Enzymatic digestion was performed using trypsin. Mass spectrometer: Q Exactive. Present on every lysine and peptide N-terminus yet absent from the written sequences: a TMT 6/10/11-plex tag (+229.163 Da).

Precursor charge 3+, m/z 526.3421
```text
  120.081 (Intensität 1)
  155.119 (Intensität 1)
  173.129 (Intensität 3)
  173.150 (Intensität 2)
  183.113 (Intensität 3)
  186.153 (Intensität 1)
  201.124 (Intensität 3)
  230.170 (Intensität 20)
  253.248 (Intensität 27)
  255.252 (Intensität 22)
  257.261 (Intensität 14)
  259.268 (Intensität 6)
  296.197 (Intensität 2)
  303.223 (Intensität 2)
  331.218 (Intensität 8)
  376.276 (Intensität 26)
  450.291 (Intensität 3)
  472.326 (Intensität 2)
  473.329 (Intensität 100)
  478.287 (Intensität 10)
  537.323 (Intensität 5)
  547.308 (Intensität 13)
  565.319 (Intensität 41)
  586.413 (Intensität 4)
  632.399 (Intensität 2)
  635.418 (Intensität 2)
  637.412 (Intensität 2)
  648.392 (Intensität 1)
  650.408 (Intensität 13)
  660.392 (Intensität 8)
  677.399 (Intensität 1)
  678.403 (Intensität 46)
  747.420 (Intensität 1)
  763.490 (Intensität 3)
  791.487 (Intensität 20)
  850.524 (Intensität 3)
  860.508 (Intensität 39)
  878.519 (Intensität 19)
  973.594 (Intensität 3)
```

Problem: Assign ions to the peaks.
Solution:
* 376.28 = y(1)
* 473.33 = y(2)
* 586.41 = y(3)
* 331.22 = b(1)
* 478.29 = b(2)
* 565.32 = b(3)
* 678.40 = b(4)
* 791.49 = b(5)
* 878.52 = b(6)
* 547.31 = b(3)-H2O
* 660.39 = b(4)-H2O
* 860.51 = b(6)-H2O
* 973.59 = b(7)-H2O
* 303.22 = a(1)
* 450.29 = a(2)
* 537.32 = a(3)
* 650.41 = a(4)
* 763.49 = a(5)
* 850.52 = a(6)
* 173.13 = int(SL-CO)
* 183.11 = int(SL-H2O)
* 201.12 = int(SL)
* 120.08 = Imm-F
* 230.17 = intact tag

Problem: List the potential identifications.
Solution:
  TFSLLSLLPK - 99%

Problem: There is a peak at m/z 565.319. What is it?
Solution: The peak at m/z 565.319 is the ion b(3), which here means the first 3 residues (TFS), charge 1+.

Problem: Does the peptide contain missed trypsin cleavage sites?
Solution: None.

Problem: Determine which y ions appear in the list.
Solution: y1, y2 and y3.

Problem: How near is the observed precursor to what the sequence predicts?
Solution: +2.5 ppm, based on a calculated m/z of 526.3408.